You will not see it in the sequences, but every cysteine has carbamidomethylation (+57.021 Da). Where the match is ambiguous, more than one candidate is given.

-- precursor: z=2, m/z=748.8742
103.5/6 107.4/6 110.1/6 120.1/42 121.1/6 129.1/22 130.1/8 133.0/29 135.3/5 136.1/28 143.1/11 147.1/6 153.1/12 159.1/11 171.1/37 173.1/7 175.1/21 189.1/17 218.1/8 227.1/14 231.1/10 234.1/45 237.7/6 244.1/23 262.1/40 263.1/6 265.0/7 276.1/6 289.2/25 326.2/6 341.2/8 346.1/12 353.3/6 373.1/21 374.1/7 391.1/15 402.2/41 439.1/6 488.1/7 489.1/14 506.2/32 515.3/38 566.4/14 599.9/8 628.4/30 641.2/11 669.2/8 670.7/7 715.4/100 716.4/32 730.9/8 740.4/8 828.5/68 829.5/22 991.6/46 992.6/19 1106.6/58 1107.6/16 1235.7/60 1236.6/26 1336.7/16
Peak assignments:
mz,ion
147.1,y1 +K
488.1,y4 +NIN
669.2,y5 +T(ph)
715.4,b5
828.5,b6 +L
129.1,y1-H2O
244.1,y2-NH3
326.2,y5-H2O 2+
991.6,b7-H2O
1106.6,b8-NH3
716.4,b5 M+1
829.5,b6 M+1
1107.6,b8-NH3 M+1
Hits: {"EICRRLT(ph)NINK": "99%"}
Modifications: phosphorylation on T7 | Molecular formula: C58H106N21O21PS | Calculated monoisotopic mass: 1495.7330 Da | Mass error: +0.5 ppm | Backbone bonds with an ion: 4 of 10 | Neutral mass: 1495.734 Da | Order taken from the database: E1-R5, N8-N10

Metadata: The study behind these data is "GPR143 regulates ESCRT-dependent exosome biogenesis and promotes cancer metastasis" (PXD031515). Biological source: Homo sapiens. Instrument: Q Exactive. Fragment m/z values are accurate only to about 0.5.